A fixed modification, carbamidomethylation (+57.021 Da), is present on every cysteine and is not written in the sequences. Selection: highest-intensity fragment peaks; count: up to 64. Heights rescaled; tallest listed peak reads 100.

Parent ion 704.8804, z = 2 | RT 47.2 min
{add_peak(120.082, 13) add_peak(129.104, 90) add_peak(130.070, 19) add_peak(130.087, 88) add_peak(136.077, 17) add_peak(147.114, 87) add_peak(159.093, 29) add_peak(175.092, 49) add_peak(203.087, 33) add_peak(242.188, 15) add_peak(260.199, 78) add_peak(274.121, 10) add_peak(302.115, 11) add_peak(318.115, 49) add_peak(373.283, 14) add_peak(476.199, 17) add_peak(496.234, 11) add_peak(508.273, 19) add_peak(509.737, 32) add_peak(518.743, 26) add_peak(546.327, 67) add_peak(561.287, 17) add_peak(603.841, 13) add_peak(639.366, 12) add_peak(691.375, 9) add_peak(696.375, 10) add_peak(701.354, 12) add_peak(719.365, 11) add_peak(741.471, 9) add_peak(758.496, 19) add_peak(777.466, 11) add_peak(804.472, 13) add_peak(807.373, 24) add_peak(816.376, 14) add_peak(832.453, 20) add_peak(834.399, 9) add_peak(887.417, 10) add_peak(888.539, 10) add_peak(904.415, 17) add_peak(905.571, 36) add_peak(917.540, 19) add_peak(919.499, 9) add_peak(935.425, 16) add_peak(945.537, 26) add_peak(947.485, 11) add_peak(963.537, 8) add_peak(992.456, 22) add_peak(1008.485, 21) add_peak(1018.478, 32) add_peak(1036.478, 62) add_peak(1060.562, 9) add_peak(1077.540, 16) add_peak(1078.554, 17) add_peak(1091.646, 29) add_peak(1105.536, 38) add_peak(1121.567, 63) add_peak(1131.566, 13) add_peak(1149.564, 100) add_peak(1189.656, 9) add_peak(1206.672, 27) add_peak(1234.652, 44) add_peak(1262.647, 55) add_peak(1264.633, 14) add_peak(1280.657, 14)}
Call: MADWFRQTLLK
Estimated confidence: secure, 99%
Modified residues: none
Calculated mass: 1407.7333 Da
Backbone bonds with an ion: 10 of 10
Observed mass: 1407.746 Da
Residues the ladder does not order: none
Assigned peaks:
- 120.082: F immonium
- 129.104: y1-H2O
- 130.087: y1-NH3
- 147.114: y1
- 159.093: W immonium
- 175.092: a2
- 203.087: b2
- 242.188: y2-H2O
- 260.199: y2
- 274.121: DW-CO internal
- 302.115: DW internal
- 318.115: b3
- 373.283: y3
- 509.737: b8-H2O 2+
- 518.743: b8 2+
- 546.327: y8 2+
- 603.841: y9 2+
- 639.366: y10 2+
- 741.471: y6-NH3
- 758.496: y6
- 807.373: b6
- 888.539: y7-NH3
- 905.571: y7
- 935.425: b7
- 1008.485: a8
- 1036.478: b8
- 1091.646: y8
- 1121.567: a9
- 1149.564: b9
- 1189.656: y9-NH3
- 1206.672: y9
- 1234.652: a10
- 1262.647: b10

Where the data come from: The sample analysed here came from Homo sapiens. Proteolysis: trypsin. Peptide fragmentation: HCD.